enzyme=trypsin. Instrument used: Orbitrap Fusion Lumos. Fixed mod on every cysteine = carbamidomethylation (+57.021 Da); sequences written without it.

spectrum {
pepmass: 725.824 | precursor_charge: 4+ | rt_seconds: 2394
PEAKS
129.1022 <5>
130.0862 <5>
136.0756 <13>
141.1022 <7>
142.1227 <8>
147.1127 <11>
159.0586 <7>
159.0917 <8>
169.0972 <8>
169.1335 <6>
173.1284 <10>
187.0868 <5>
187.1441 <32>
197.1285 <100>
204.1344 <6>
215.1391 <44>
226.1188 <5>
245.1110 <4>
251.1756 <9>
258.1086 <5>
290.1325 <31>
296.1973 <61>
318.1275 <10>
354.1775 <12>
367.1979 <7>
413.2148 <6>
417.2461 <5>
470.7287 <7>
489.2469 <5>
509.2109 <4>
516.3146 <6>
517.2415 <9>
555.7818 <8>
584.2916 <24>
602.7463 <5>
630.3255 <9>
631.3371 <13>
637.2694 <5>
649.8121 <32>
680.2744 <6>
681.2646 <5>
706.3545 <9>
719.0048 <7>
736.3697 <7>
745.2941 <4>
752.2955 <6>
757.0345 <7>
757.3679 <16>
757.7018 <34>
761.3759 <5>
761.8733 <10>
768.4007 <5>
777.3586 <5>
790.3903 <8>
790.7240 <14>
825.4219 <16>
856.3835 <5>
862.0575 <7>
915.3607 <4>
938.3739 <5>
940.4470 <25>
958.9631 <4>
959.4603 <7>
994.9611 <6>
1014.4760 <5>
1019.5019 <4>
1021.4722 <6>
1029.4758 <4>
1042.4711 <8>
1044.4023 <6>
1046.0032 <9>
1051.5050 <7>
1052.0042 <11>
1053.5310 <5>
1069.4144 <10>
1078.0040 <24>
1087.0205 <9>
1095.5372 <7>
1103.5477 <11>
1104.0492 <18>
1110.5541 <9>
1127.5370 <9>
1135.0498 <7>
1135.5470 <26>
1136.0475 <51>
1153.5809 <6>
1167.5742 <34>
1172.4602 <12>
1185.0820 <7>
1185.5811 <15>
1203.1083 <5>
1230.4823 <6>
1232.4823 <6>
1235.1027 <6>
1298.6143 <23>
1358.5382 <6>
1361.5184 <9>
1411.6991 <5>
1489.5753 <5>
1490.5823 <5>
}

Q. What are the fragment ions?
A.
- 1167.5742: y12
- 649.8121: y13^2+
- 290.1325: a2
- 940.4470: y9
- 584.2916: y12^2+
- 1298.6143: y13
- 825.4219: y8
- 136.0756: imm Y
- 631.3371: y6
- 147.1127: y1
- 1069.4144: b9
- 318.1275: b2
- 761.8733: y15-NH3^2+
- 1361.5184: b11
- 1110.5541: y11
- 706.3545: y14^2+
- 159.0917: imm W
- 555.7818: y11^2+
- 470.7287: y9^2+
- 516.3146: y5
- 1232.4823: b10
- 413.2148: y8^2+
- 1411.6991: y14
- 768.4007: y7
- 1490.5823: b12 iso1
- 417.2461: y4
- 761.3759: y15-H2O^2+
- 1489.5753: b12
- 129.1022: y1-H2O
- 681.2646: b11^2+
- 1053.5310: y10
- 130.0862: y1-NH3
- 745.2941: b12^2+

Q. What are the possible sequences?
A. MWDNAHAQDYEQIMGGIDGHDVNGVK
Confidence in the match: 99%

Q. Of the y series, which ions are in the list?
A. y1, y4, y5, y6, y7, y8, y9, y10, y11, y12, y13 and y14.

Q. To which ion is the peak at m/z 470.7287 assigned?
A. You are looking at y9^2+ at m/z 470.7287, which corresponds to the last 9 residues (DGHDVNGVK), charge 2+.

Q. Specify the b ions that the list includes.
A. b2, b9, b10, b11 and b12.

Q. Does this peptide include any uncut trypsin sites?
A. It has none.